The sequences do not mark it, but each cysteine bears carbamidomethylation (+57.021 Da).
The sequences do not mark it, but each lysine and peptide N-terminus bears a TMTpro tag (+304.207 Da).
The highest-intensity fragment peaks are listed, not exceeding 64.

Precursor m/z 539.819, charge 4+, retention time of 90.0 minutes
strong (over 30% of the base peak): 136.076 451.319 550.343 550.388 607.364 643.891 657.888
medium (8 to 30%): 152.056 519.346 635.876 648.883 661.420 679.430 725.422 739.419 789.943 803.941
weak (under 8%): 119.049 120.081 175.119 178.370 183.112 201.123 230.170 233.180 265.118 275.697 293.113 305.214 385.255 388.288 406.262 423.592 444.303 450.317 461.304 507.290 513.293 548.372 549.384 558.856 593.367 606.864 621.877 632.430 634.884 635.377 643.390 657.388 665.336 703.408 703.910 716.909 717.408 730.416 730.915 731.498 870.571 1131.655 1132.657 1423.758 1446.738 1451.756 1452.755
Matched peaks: y1 +K at 451.319, y2 +V at 550.388, y2²⁺ at 275.697, y3 +E at 679.430, b1 +T at 406.262, b2 +L at 519.346, b3 +I at 632.430, b4 +V at 731.498, b5²⁺ +R at 444.303, b7²⁺ +PD at 550.343, b8²⁺ +N at 607.364, b9²⁺ +T at 657.888, b10²⁺ +Y at 739.419, b11²⁺ +E at 803.941, y3-H2O at 661.420, b5-NH3 at 870.571, b9-H2O²⁺ at 648.883, b10-H2O²⁺ at 730.416, internal-TY at 265.118, internal-YE at 293.113, Y immonium at 136.076, whole tag at 305.214, b10-H2O²⁺ M+1 at 730.915
Possible peptides:
1. TLIVRPDNTYEVK	99%
Modified residues: only the fixed ones
Matched intensity: 69%
Bonds covered: 11 of 12
From protein: Calreticulin (Calr, P14211)
Protein positions: 173-185
Species: Mus musculus
Measured neutral mass: 2155.247 Da
Order taken from the database: P6-D7

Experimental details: Species of origin: Mus musculus. Recorded for this sample: material: pancreas tissue; extract: phosphopeptide enrichment (Fe-NTA). The enzyme used for digestion was trypsin. MS2 spectra: HCD, acquired on Orbitrap Fusion Lumos.